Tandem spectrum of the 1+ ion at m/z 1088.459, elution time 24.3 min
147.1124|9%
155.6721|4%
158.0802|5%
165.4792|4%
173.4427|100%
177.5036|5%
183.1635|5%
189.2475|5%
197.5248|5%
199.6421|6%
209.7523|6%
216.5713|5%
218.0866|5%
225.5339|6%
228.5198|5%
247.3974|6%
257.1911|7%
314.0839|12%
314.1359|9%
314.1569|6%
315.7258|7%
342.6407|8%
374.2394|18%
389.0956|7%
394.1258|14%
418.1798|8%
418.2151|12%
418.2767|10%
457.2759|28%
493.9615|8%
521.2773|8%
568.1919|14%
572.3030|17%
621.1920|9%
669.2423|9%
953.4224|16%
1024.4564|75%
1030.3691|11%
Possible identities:
* SSYDDM(+15.99)NLK (90%)
Elemental formula: C44H69N11O19S
Theoretical neutral mass: 1087.4492 Da
Matched intensity: 34%
Cleavages seen: 3 of 8
Source protein: SUN domain-containing ossification factor (SUCO, Q9UBS9)
Position in protein: 1061-1069
Taxon: Homo sapiens
Order taken from the database: S1-D5, N7-L8
Matched peaks: 147.1124 (y1); 374.2394 (y3); 457.2759 (y4-CH4SO); 521.2773 (y4); 568.1919 (b5); 572.3030 (y5-CH4SO); 1024.4564 (precursor-CH4SO)

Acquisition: In terms of species, the sample is from Homo sapiens. No protease digestion was performed before the peptides were measured. What were the spectra measured on? Orbitrap Fusion.